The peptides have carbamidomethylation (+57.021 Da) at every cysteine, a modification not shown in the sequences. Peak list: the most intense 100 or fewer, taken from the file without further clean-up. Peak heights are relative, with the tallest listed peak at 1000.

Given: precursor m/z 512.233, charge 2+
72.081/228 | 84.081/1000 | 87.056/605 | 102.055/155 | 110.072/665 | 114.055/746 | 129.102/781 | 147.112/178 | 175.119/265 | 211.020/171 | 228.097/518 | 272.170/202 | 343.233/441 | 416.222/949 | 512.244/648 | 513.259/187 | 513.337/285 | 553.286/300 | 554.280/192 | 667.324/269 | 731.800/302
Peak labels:
87.06: N immonium
102.06: E immonium
110.07: H immonium
114.06: b1
175.12: y1
228.10: b2
272.17: y2
416.22: y4
553.29: y5
667.32: y6
Proposed peptide: [+42.0106]-ANENHGSPR 99%
Monoisotopic mass: 1022.4530 Da
Intensity explained: 51%
Cleavages seen: 7 of 8
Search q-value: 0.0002
Protein: mRNA (2'-O-methyladenosine-N(6)-)-methyltransferase (PCIF1, Q9H4Z3)
Residues: 2-10
Species: Homo sapiens
Observed mass: 1022.451 Da

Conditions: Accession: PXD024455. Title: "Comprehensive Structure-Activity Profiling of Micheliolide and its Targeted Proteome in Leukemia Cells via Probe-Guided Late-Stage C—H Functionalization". Biological source: Homo sapiens. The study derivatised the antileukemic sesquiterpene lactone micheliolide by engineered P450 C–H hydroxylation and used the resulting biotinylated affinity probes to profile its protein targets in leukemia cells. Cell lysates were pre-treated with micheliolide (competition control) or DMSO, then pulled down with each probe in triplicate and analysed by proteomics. Sample conditions: strain: M9-ENL1; material: cell lysate; extract: neutravidin pull-down with biotinylated micheliolide probe. Protease used: trypsin. The measurements used Q Exactive Plus as the mass spectrometer and HCD for fragmentation.